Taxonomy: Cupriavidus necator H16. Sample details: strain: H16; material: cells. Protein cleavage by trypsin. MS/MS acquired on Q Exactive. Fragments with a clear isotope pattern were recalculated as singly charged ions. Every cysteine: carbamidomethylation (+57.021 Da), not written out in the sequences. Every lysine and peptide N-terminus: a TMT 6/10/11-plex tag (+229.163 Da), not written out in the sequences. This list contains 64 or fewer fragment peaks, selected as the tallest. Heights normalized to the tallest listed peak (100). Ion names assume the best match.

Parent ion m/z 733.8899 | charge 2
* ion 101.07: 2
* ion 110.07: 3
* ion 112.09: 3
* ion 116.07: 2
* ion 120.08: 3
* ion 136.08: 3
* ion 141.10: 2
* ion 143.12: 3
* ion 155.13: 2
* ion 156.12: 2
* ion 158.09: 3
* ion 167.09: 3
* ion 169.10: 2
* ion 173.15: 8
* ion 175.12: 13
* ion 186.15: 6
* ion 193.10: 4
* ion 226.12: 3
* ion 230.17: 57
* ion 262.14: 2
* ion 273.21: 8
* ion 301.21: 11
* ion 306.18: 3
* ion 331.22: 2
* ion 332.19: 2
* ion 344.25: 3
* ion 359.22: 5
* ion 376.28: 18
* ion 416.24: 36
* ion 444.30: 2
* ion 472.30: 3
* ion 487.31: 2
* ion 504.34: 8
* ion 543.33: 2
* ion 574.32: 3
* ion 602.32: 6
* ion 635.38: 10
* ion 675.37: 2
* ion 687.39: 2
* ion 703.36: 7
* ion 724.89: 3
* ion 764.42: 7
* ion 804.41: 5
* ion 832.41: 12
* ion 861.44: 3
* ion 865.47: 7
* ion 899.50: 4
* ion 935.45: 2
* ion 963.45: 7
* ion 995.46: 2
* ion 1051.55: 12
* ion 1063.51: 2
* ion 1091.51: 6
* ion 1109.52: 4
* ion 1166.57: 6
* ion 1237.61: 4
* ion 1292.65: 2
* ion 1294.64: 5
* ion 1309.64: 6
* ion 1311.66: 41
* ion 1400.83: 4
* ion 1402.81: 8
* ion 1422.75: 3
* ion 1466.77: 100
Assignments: 376.28 y1 +K, 504.34 y2 +Q, 635.38 y3 +M, 764.42 y4 +Q(deam), 865.47 y5 +T, 1051.55 y6 +W, 1166.57 y7 +D, 301.21 b1 +A, 416.24 b2 +D, 602.32 b3 +W, 703.36 b4 +T, 832.41 b5 +Q(deam), 963.45 b6 +M, 1091.51 b7 +Q, 487.31 y2-NH3, 273.21 a1, 574.32 a3, 675.37 a4, 804.41 a5, 935.45 a6, 1063.51 a7, 724.89 prec-H2O^2, 1466.77 prec, 101.07 imm(Q), 230.17 tag ion
Suggested sequence: ADWTQ(deam)MQK 99%
Elemental formula: C59[13C]8H105N13[15N]2O19S; Theoretical neutral mass: 1465.7641 Da; Precursor error: +0.8 ppm; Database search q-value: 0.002; From protein: Glutamine synthetase (glnA1, Q0K990); Observed mass: 1465.765 Da; Stretches of unproven order: none